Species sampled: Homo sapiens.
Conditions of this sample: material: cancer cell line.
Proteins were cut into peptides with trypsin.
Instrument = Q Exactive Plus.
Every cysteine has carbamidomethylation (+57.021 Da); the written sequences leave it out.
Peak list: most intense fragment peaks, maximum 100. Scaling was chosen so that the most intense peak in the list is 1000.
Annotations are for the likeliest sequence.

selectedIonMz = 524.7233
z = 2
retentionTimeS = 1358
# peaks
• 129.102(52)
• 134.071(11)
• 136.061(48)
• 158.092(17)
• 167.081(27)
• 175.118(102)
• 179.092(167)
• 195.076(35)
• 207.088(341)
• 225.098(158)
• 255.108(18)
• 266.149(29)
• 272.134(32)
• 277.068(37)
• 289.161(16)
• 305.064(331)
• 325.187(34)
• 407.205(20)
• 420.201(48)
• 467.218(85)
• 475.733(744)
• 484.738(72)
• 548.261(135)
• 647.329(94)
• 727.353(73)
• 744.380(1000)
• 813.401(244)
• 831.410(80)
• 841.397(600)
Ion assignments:
* 158.092 = y1-NH3
* 175.118 = y1
* 207.088 = b2-H3PO4
* 272.134 = y2-NH3
* 277.068 = a2
* 289.161 = y2
* 305.064 = b2
* 325.187 = int. PVQ
* 407.205 = y7-H3PO4^2
* 420.201 = y3
* 475.733 = parent-H3PO4^2
* 548.261 = y4
* 647.329 = y5
* 727.353 = y6-NH3
* 744.380 = y6
* 813.401 = y7-H3PO4
Best hit: HS(ph)PVQMNR [99%]
Mods: phosphorylation on S2; Theoretical neutral mass: 1047.4321 Da; Mass error: -0.1 ppm; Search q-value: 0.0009; Species: Homo sapiens; Observed mass: 1047.432 Da; Order not fixed by the main ion series: H1-S2